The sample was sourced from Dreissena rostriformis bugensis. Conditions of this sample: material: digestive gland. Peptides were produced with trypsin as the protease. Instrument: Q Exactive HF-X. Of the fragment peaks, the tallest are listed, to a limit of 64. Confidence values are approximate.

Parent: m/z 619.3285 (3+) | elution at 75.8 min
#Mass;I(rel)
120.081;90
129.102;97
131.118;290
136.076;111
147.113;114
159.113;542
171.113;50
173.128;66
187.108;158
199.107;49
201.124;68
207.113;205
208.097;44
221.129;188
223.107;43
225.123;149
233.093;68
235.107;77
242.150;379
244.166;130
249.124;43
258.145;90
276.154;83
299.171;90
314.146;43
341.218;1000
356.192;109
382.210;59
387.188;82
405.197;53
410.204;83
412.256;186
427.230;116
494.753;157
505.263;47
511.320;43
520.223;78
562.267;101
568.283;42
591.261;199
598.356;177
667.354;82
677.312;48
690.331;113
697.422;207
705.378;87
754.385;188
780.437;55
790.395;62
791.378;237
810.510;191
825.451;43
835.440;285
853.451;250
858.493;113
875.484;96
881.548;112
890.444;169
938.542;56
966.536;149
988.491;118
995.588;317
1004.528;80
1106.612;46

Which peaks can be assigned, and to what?
m/z 147.113: y1
m/z 276.154: y2
m/z 405.197: y3
m/z 520.223: y4
m/z 591.261: y5
m/z 690.331: y6
m/z 791.378: y7
m/z 890.444: y8
m/z 835.440: y16^2
m/z 187.108: b2
m/z 258.145: b3
m/z 754.385: b8
m/z 853.451: b9
m/z 427.230: b9^2
m/z 966.536: b10
m/z 129.102: y1-H2O
m/z 387.188: y3-H2O
m/z 159.113: a2
m/z 938.542: a10

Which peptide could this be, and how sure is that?
SVAGRPGEVIVTVADEEK 99%

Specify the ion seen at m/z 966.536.
m/z 966.536 is b10: the first 10 residues (SVAGRPGEVI), charge 1+.

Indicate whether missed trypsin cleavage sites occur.
No, none.